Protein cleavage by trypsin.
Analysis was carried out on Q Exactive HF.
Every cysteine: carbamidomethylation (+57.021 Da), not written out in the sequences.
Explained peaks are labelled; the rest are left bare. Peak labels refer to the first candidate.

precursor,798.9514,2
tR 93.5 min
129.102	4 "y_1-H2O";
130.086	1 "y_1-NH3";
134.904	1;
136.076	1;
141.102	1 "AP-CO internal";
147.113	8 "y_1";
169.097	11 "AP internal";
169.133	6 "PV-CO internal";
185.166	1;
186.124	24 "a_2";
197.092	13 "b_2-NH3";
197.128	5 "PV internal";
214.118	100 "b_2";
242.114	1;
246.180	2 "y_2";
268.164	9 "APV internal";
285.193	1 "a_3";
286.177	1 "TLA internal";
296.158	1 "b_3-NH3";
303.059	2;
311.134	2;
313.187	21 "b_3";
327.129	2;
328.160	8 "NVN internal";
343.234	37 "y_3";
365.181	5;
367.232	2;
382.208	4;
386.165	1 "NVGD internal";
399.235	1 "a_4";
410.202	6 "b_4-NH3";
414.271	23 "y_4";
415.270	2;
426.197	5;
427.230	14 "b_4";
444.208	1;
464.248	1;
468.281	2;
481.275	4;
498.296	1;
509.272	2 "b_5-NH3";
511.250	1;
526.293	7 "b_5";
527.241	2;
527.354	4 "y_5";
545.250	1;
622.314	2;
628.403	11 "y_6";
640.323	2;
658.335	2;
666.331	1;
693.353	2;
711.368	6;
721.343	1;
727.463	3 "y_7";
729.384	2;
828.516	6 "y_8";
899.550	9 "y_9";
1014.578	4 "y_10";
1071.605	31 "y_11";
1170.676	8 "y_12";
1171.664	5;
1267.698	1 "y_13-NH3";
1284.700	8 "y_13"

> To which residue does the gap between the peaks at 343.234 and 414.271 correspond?
The spacing of 71.037 matches alanine (A), whose residue mass is 71.037.

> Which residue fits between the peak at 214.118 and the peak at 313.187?
Taking the difference yields 99.069, in agreement with valine (V), residue mass 99.068.

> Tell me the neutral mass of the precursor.
1595.888 Da = 2 × (m/z − 1.00728).

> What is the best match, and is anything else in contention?
VNVNVGDATVTLAPVK (almost certain, 99%)

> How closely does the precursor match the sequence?
The mass error is 0.0 ppm, as the calculated m/z is 798.9514.